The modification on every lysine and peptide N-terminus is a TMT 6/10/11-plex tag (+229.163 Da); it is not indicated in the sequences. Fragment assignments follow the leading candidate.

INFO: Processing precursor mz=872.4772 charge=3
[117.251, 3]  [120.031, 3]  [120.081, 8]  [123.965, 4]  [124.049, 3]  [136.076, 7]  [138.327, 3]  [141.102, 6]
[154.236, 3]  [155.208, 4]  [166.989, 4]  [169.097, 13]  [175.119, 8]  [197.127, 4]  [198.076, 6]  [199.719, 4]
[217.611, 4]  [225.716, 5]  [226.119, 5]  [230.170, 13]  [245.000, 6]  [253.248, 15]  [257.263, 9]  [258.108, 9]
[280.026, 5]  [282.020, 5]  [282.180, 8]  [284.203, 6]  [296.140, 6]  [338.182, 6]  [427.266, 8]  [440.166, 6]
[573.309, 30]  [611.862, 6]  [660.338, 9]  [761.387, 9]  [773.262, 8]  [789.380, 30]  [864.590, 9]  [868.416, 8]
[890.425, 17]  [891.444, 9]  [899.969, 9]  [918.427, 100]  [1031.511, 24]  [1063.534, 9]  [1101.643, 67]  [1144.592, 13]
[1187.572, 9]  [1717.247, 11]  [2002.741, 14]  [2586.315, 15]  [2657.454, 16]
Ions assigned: 175.119 is y1, 338.182 is y2, 1101.643 is y9, 573.309 is b3, 660.338 is b4, 789.380 is b5, 918.427 is b6, 1031.511 is b7, 1144.592 is b8, 761.387 is a5, 890.425 is a6, 141.102 is internal-PA-CO, 169.097 is internal-PA, 258.108 is internal-EQ, 282.180 is internal-LPA, 136.076 is immonium Y, 230.170 is intact tag
Possible peptides:
1. DLDSEELLEQLPALQQLLYR: 90%
Mass error: +1.6 ppm
Matched intensity: 60%
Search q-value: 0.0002
Protein: ENTH domain-containing protein (KIW84_072069, A0A9D4ZWP8)
Location: 182-201
Taxon: Pisum sativum
Precursor neutral mass: 2614.410 Da
Residues the ladder does not order: D1-D3, E9-L11, P12-L18

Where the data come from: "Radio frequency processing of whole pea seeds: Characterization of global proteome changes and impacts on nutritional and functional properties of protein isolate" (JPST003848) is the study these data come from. Sample origin: Lathyrus oleraceus subsp. oleraceus. Sample details: material: seed protein isolate. The proteins were cleaved with trypsin. Data acquired on Q Exactive.